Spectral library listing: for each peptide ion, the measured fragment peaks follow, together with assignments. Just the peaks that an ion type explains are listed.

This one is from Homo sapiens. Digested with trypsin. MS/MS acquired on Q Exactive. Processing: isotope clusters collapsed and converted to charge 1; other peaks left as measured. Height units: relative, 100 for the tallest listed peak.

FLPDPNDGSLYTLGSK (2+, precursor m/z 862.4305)
147.112 → 3.7 = y1
185.091 → 4.9 = internal-PD-28
212.102 → 3.3 = internal-PN
213.086 → 12.2 = internal-PD
233.163 → 12.1 = a2
261.158 → 6.1 = b2
291.164 → 4.1 = y3
327.128 → 3.8 = internal-DPN
404.247 → 2.8 = y4
505.293 → 4.0 = y5
539.205 → 3.1 = internal-PDPND
617.800 → 2.9 = y12-17^2
668.355 → 6.1 = y6
850.465 → 4.4 = y8-18
925.494 → 9.1 = y9
1040.518 → 9.7 = y10
1154.554 → 8.2 = y11
1251.614 → 100.0 = y12
1366.640 → 8.5 = y13
1463.695 → 57.1 = y14
1576.771 → 5.7 = y15
Chance of being right: 99%

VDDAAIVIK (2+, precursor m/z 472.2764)
147.112 → 15.4 = y1
187.108 → 16.9 = a2
215.102 → 30.1 = b2
256.167 → 7.2 = internal-AAI
258.108 → 18.2 = internal-DAA
260.196 → 34.4 = y2
359.264 → 15.1 = y3
371.193 → 16.0 = internal-DAAI
373.136 → 18.4 = internal-DDAA
614.417 → 14.0 = y6
729.449 → 39.0 = y7
844.475 → 100.0 = y8
Chance of being right: 99%

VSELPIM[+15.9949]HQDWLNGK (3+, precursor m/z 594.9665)
147.113 → 2.6 = y1
159.112 → 11.5 = a2
169.097 → 8.7 = b2-18
183.149 → 5.3 = internal-LP-28
187.107 → 9.6 = b2
189.087 → 2.9 = internal-SE-28
204.135 → 11.1 = y2
211.144 → 5.1 = internal-LP
215.139 → 6.2 = internal-EL-28
217.081 → 13.7 = internal-SE
243.133 → 3.1 = internal-EL
298.139 → 19.2 = b3-18
301.150 → 2.9 = y3-17
316.150 → 8.7 = b3
318.177 → 14.7 = y3
330.166 → 5.2 = internal-SEL
358.179 → 7.2 = internal-PIM[+15.9949]
431.258 → 5.2 = y4
617.340 → 9.7 = y5
668.830 → 2.6 = y11-18^2
669.322 → 6.3 = y11-17^2
732.365 → 2.8 = y6
789.895 → 2.1 = y13-18^2
842.408 → 14.6 = y14^2
860.420 → 8.8 = y7
997.484 → 12.5 = y8
1080.512 → 5.9 = y9-64
1144.519 → 10.1 = y9
1290.655 → 37.2 = y11-64
1354.652 → 100.0 = y11
1467.736 → 24.0 = y12
Chance of being right: 99%

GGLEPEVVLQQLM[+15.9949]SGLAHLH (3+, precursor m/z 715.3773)
156.075 → 14.0 = y1
199.106 → 13.5 = internal-EP-28
227.101 → 39.7 = internal-EP
228.132 → 43.3 = b3
243.131 → 15.1 = internal-LE
251.147 → 7.2 = y2-18
269.158 → 10.6 = y2
326.168 → 60.3 = internal-PEV
329.179 → 20.3 = a4
357.173 → 19.8 = b4
406.215 → 16.3 = y3
425.235 → 35.5 = internal-PEVV
477.252 → 11.5 = y4
538.319 → 14.7 = internal-PEVVL
647.354 → 13.2 = y6
666.373 → 11.0 = internal-PEVVLQ
682.349 → 9.3 = y12^2
734.387 → 36.6 = y7
817.426 → 16.4 = y8-64
881.419 → 38.2 = y8
930.506 → 9.5 = y9-64
994.505 → 24.4 = y9
1105.533 → 11.1 = y10-17
1122.560 → 19.9 = y10
1233.595 → 6.4 = y11-17
1234.603 → 8.6 = y11-17 iso1
1250.619 → 22.3 = y11
1299.702 → 11.4 = y12-64
1363.699 → 29.1 = y12
1462.765 → 21.5 = y13
1723.925 → 17.6 = y16-64
1787.928 → 100.0 = y16
Chance of being right: 99%